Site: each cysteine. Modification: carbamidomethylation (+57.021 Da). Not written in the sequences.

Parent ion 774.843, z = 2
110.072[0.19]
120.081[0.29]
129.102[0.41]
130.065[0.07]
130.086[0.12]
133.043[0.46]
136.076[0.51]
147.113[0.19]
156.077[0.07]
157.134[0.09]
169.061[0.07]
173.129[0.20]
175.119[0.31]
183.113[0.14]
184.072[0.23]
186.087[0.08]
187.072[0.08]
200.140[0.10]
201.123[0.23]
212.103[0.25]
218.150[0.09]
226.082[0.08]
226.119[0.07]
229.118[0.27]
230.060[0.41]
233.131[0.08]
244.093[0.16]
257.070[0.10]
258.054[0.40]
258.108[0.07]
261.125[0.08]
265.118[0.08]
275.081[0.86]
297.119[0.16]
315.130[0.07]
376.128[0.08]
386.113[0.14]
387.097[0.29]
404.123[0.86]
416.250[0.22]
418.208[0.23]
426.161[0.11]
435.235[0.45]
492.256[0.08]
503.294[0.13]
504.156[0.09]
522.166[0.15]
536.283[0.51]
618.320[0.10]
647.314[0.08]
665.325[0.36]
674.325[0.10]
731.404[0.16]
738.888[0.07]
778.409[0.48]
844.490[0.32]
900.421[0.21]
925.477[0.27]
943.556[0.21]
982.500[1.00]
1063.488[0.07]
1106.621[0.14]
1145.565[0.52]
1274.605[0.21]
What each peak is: 175.119 [y1], 435.235 [y3], 536.283 [y4], 665.325 [y5], 778.409 [y6], 925.477 [y7], 982.500 [y8], 1145.565 [y9], 1274.605 [y10], 275.081 [b2], 404.123 [b3], 418.208 [y3-NH3], 647.314 [y5-H2O], 257.070 [b2-H2O], 258.054 [b2-NH3], 386.113 [b3-H2O], 387.097 [b3-NH3], 133.043 [a1], 376.128 [a3], 226.082 [NE-H2O internal], 233.131 [PY-CO internal], 244.093 [NE internal], 261.125 [PY internal], 120.081 [imm F], 136.076 [imm Y]
Rank 1: CNEYGFLETPYR
Assignment confidence: secure, 99%
Modifications: only the fixed ones
Chemical formula: C69H97N17O22S
Monoisotopic mass: 1547.6715 Da
Bond coverage: 9 of 11
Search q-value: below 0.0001
Species: Aliivibrio salmonicida
Stretches of unproven order: C1-N2, P10-Y11

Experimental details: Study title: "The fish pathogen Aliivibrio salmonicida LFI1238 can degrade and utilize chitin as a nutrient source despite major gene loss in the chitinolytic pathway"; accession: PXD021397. The biological source of the sample is Aliivibrio salmonicida LFI1238. Cultures in minimal medium with 1% beta-chitin harvested at mid-exponential phase; supernatant, pellet and chitin-bound fractions; BugBuster lysis, TCA precipitation, short SDS-gel cleanup, in-gel trypsin digestion, C18 ZipTip; label-free LC-MS/MS on Q Exactive. Sample conditions: strain: LFI1238; medium: minimal medium with 1% beta-chitin as sole carbon source; time: mid-exponential phase. Protease used: trypsin. Acquired on Q Exactive with HCD.